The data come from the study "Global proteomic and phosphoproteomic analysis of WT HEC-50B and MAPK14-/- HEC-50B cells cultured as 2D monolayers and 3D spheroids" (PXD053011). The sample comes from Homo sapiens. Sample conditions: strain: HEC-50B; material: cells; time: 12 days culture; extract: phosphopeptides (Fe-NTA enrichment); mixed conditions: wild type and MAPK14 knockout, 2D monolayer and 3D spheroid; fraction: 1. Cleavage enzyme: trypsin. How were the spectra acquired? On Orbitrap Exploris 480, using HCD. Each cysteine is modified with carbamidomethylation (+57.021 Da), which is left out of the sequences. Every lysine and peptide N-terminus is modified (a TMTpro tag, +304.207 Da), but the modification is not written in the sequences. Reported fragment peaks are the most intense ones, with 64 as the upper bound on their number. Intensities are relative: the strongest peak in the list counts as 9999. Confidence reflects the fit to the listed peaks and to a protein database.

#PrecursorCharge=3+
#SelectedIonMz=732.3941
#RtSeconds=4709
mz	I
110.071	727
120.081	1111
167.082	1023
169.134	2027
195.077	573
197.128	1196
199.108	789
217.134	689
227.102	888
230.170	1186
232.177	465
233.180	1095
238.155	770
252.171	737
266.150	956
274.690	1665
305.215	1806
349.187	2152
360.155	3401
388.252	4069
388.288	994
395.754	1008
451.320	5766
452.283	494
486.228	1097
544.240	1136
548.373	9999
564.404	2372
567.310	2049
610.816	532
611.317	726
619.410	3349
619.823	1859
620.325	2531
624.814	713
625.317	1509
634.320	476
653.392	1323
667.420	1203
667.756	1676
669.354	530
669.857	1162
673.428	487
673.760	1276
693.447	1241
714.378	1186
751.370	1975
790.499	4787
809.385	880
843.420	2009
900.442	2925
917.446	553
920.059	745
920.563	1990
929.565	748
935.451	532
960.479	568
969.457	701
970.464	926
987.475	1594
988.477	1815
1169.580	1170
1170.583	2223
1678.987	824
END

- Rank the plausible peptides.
  - FDFEGSLS(+79.97)PVIAPK, confident

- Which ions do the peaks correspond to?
  m/z 120.081: imm F
m/z 274.690: y2^2+
m/z 305.215: cleaved tag
m/z 451.320: y1
m/z 452.283: b1
m/z 548.373: y2
m/z 567.310: b2
m/z 619.410: y3
m/z 714.378: b3
m/z 843.420: b4
m/z 900.442: b5
m/z 969.457: b6-18
m/z 987.475: b6
m/z 988.477: b6 isotope
m/z 1169.580: b8-98